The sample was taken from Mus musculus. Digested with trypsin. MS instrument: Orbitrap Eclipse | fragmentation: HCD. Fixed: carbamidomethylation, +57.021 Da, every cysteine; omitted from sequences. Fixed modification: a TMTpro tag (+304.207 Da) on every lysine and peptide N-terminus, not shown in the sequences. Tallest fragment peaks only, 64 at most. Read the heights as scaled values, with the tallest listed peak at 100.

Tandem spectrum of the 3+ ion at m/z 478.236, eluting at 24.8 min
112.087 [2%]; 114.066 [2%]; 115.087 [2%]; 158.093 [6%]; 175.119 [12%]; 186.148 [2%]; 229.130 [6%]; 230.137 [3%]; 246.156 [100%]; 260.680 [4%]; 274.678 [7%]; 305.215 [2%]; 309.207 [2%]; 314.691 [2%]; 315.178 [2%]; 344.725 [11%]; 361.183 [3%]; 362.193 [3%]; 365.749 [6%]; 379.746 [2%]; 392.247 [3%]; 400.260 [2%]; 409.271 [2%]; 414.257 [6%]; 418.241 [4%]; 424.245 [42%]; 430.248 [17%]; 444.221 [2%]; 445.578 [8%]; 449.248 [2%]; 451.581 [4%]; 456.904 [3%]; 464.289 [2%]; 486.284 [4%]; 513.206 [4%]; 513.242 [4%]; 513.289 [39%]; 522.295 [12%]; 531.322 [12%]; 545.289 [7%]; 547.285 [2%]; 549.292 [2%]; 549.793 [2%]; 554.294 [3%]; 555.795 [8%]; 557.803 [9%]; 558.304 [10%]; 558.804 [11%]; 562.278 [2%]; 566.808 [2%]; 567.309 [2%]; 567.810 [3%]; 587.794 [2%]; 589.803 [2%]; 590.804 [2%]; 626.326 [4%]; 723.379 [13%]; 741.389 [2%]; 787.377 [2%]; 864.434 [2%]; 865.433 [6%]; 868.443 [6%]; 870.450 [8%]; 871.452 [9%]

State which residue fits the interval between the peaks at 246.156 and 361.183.
The observed gap, 115.027, agrees with the residue mass of aspartate (D), 115.027.

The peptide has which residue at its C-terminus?
Arginine, symbol R.

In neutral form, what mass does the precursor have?
First m/z − 1.00728, then × 3: 1431.686 Da.

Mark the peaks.
175.119 (y1 +R), 246.156 (y2 +A), 361.183 (y3 +D), 392.247 (b1 +S), 274.678 (b2^2 +R), 379.746 (b4^2 +PL), 158.093 (y1-NH3), 229.130 (y2-NH3), 444.221 (y4-CH4SO), 787.377 (y7-H3PO4), 531.322 (b2-NH3), 314.691 (b3-NH3^2), 414.257 (b5-H3PO4^2), 545.289 (b7-H3PO4^2), 445.578 (parent-H3PO4^3), 456.904 (parent-CH4SO^3), 112.087 (R-NH3 immonium), 305.215 (intact tag)

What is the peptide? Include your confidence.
{"SRPLS[+79.9663]M[+15.9949]DAR": "near certain"}